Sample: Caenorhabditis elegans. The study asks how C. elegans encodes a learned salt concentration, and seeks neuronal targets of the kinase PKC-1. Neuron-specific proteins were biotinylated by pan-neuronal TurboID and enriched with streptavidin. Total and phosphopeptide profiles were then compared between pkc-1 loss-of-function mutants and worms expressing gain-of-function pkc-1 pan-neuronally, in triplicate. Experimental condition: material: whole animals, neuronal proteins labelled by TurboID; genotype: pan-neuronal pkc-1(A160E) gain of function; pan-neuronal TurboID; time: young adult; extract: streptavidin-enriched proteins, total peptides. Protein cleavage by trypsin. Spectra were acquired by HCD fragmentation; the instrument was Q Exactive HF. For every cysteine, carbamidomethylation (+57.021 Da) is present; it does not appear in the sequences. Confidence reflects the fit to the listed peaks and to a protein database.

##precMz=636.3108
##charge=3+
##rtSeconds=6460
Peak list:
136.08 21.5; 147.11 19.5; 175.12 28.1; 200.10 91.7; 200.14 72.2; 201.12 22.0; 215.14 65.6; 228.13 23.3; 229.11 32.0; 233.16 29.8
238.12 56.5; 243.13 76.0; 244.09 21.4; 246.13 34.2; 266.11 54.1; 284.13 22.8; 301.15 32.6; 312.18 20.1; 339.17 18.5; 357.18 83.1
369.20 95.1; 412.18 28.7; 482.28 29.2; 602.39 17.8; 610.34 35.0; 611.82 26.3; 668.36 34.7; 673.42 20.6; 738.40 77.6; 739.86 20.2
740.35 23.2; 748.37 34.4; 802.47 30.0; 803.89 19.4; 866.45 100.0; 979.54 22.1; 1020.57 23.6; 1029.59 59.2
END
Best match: [-17.0265]-QTAQCLENLQQQLGHR [99%]
Modifications: cyclisation to pyroglutamate on the N-terminus
Elemental formula: C78H127N27O27S
Error: -0.5 ppm
Intensity explained: 74%
Bond coverage: 12 of 15
Source protein: Endophilin-A homolog (unc-57, B1V8A0)
Location: 226-241
Organism: Caenorhabditis elegans
Fragment assignments:
y_1	175.12
int AQ	200.10
int NL-CO	200.14
int LE-CO	215.14
int NL	228.13
int LE	243.13
int EN	244.09
b_3-H2O	266.11
b_3	284.13
int TAQ	301.15
y_2	312.18
int LEN-H2O	339.17
int LEN	357.18
y_3	369.20
b_4	412.18
y_4	482.28
y_5	610.34
y_10²⁺	611.82
y_11²⁺	668.36
y_6	738.40
y_12-NH3²⁺	739.86
y_12²⁺	748.37
y_13-NH3²⁺	803.89
y_7	866.45
y_8	979.54